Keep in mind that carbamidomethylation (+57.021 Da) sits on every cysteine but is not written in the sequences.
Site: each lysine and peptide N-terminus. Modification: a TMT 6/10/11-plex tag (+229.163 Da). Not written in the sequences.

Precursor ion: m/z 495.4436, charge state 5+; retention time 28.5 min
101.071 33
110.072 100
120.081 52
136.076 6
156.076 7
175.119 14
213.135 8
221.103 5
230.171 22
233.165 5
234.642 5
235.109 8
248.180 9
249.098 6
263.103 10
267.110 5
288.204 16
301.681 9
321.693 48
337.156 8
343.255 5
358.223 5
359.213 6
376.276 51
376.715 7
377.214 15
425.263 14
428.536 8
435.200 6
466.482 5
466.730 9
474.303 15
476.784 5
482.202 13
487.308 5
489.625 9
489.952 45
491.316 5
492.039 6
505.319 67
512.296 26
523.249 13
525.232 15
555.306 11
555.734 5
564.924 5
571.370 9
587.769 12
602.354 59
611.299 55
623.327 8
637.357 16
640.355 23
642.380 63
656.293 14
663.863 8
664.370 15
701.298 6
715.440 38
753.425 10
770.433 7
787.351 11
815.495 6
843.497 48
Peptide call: EHDYRDEHFDFIQSHIR
Estimated confidence: firm
PTMs: only the fixed ones
Elemental formula: C107[13C]4H158N31[15N]O33
Monoisotopic mass: 2472.1774 Da
Explained intensity: 39%
Backbone bonds with an ion: 11 of 16
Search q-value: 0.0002
Organism: Rattus norvegicus
Neutral mass: 2472.182 Da
Order taken from the database: H2-D3, Y4-D6, F9-D10, F11-I12
Labelled peaks:
101.071 immonium Q
110.072 immonium H
120.081 immonium F
136.076 immonium Y
175.119 y1
213.135 y3++
230.171 intact tag
288.204 y2
359.213 b1
425.263 y3
435.200 DYR internal
492.039 prec-NH3^5
512.296 y4
523.249 b6++
525.232 b10+++
587.769 b7++
611.299 b3
623.327 y5-NH3
640.355 y5
656.293 b8++
787.351 b10++

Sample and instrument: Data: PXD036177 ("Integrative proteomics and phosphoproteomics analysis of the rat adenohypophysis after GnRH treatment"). Organism of origin: Rattus norvegicus. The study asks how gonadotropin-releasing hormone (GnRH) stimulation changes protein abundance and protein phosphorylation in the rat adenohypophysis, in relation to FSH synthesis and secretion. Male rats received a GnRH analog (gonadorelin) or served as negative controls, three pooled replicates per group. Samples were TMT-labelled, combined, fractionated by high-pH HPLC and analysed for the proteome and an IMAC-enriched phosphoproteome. Digestion of the proteins employed trypsin. The fragmentation method was HCD, and the measurements were made on Q Exactive HF.